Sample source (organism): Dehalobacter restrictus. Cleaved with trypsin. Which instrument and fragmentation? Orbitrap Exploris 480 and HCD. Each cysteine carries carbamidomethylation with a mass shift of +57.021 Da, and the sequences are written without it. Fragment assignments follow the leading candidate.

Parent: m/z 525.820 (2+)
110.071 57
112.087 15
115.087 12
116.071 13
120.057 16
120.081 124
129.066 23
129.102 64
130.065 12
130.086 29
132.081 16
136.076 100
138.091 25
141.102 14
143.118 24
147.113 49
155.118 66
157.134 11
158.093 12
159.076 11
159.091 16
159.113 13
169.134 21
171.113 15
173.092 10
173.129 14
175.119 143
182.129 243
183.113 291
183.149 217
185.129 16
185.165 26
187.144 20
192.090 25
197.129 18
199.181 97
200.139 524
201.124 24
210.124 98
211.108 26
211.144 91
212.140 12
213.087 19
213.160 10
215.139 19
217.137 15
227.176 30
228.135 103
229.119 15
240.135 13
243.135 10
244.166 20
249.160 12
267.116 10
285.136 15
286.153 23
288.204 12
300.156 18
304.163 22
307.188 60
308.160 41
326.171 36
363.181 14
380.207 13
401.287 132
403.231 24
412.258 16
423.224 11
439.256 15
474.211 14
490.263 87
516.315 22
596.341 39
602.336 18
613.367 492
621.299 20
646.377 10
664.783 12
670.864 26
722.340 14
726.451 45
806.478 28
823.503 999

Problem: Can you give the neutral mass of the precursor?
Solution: 1049.625 Da, i.e. (m/z − 1.00728) × 2.

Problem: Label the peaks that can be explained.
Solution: 175.119 is y1; 288.204 is y2; 401.287 is y3; 516.315 is y4; 613.367 is y5; 307.188 is y5^2+; 726.451 is y6; 823.503 is y7; 412.258 is y7^2+; 228.135 is b2; 158.093 is y1-NH3; 596.341 is y5-NH3; 806.478 is y7-NH3; 210.124 is b2-H2O; 211.108 is b2-NH3; 308.160 is b3-NH3; 200.139 is a2; 169.134 is int VP-CO; 183.149 is int PL-CO; 197.129 is int VP; 199.181 is int LL-CO; 201.124 is int DL-CO; 211.144 is int PL; 213.087 is int PD; 227.176 is int LL; 229.119 is int DL; 326.171 is int LPD; 423.224 is int PLPD; 439.256 is int LPDL; 112.087 is imm R-NH3

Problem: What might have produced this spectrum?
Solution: QVPLPDLLR
Estimated confidence: 0.99

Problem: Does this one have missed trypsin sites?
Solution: No, none.

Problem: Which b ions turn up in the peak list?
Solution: b2.